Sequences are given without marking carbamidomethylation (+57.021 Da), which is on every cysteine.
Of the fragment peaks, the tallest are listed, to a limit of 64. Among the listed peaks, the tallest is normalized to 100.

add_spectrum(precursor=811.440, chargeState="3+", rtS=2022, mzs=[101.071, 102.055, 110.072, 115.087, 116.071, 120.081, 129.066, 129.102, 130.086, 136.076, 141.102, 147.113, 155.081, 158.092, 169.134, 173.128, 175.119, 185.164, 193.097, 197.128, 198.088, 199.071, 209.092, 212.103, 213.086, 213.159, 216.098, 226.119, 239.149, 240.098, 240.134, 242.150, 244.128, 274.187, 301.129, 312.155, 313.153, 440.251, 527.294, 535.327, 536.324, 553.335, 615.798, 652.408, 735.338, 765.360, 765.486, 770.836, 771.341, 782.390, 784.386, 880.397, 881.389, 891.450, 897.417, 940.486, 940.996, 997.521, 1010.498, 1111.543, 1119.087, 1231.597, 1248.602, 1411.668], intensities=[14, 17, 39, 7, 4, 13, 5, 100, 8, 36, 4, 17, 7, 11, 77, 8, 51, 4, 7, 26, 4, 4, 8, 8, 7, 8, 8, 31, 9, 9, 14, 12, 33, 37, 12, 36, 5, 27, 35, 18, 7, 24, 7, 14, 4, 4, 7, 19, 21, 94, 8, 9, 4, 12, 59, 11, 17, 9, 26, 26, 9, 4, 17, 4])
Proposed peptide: PVDKIVLQKYHTIN[Deamidated]GHNAEVR
Posterior probability: 0.99
Other candidates: none close
Modifications: deamidation on N14
Chemical formula: C108H174N32O32
Monoisotopic mass: 2431.2972 Da
Intensity explained: 65%
Observed mass: 2431.298 Da
Residues the ladder does not order: P1-V2, Q8-K9, G15-E19
Fragment matches: 175.119 = y1+ +R, 274.187 = y2+ +V, 782.390 = y7+, 897.417 = y8+ +N[Deamidated], 1010.498 = y9+ +I, 1111.543 = y10+ +T, 1248.602 = y11+ +H, 1411.668 = y12+ +Y, 940.486 = y16++, 197.128 = b2+ +PV, 312.155 = b3+ +D, 440.251 = b4+ +K, 553.335 = b5+ +I, 652.408 = b6+ +V, 765.486 = b7+ +L, 158.092 = y1-NH3+, 765.360 = y7-NH3+, 880.397 = y8-NH3+, 615.798 = y11-H2O++, 535.327 = b5-H2O+, 169.134 = a2+, 185.164 = int(IV-CO), 213.159 = int(IV), 242.150 = int(LQ), 244.128 = int(DK), 301.129 = int(YH), 101.071 = imm Q, 102.055 = imm E, 110.072 = imm H, 136.076 = imm Y, 940.996 = y16++ 13C

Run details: The sample originates from Homo sapiens. Sample details: material: peripheral blood mononuclear cells; treatment: untreated control; extract: nuclear proteins; method: Q Exactive LC-MS/MS. MS/MS fragmentation: HCD.